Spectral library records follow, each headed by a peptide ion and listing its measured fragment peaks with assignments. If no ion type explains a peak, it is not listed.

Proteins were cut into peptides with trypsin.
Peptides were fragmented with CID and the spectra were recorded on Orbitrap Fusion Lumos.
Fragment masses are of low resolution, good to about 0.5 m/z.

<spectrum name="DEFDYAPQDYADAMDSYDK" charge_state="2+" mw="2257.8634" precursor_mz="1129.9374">
<m_z>506.97 627.19 670.07 723.14 741.02 741.97 758.04 829.18 876.72 944.42 966.24 1178.33 1226.31 1244.42 1293.56 1315.35 1518.55 1589.52 1590.48 1632.55 1752.51 1867.59</m_z>
<int>2 4 5 4 19 2 3 5 2 6 3 3 2 3 7 4 100 20 2 4 3 2</int>
<assignment>"b4" "y5" "b5" "b6-H2O" "b6" "b6 13C" "y6" "y7" "y15²⁺" "y8" "b8" "y10" "b10-H2O" "b10" "y11" "b11" "y13" "y14" "y14 13C" "b14" "y15" "y16"</assignment>
</spectrum>
Match confidence: 0.99

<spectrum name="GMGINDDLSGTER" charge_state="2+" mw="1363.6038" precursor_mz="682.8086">
<m_z>246.15 359.21 462.02 549.14 560.08 588.54 662.28 673.81 703.04 777.00 892.26 903.15 1006.20 1007.05 1176.57</m_z>
<int>12 13 39 70 15 37 22 95 13 35 48 21 100 8 24</int>
<assignment>"b3" "b4" "y4" "y5" "y10²⁺ or a6" "y11²⁺" "y6" "p-H2O²⁺" "b7" "y7" "y8" "b9" "y9" "y9 13C" "y11"</assignment>
</spectrum>
Match confidence: 0.99

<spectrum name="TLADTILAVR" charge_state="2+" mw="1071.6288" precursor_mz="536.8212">
<m_z>175.02 187.17 215.09 274.14 345.21 401.01 458.22 483.99 501.97 527.67 571.14 597.13 598.21 615.02 672.18 710.12 728.25 781.17 787.22 799.29 840.42 858.33 880.30 898.34</m_z>
<int>4 20 18 10 18 6 19 3 7 26 10 6 2 10 10 6 11 5 17 8 3 100 3 9</int>
<assignment>"y1" "a2" "b2" "y2" "y3" "b4" "y4" "b5-H2O" "b5" "p-H2O²⁺" "y5" "b6-H2O" "b6-H2O 13C" "b6" "y6" "b7-H2O" "b7" "b8-H2O" "y7" "b8" "y8-H2O" "y8" "b9-H2O" "b9"</assignment>
</spectrum>
Match confidence: 0.99

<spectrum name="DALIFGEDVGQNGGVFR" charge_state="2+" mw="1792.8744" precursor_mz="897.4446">
<m_z>300.06 413.16 535.35 559.99 617.05 649.15 691.11 746.15 777.22 817.25 834.25 861.27 888.13 933.39 960.34 1017.20 1031.29 1048.47 1145.38 1177.53 1234.39 1259.34 1381.64 1472.39 1619.62</m_z>
<int>10 12 13 25 10 40 31 26 27 16 100 20 13 28 81 24 14 39 29 15 72 10 80 29 13</int>
<assignment>"b3" "b4" "y5" "b5" "b6" "y6" "y13²⁺" "b7" "y7" "y8-NH3" "y8" "b8" "p-H2O²⁺" "y9" "b9" "b10" "y10-NH3" "y10" "b11" "y11" "y12" "b12" "y13" "b15" "b16"</assignment>
</spectrum>
Match confidence: 0.99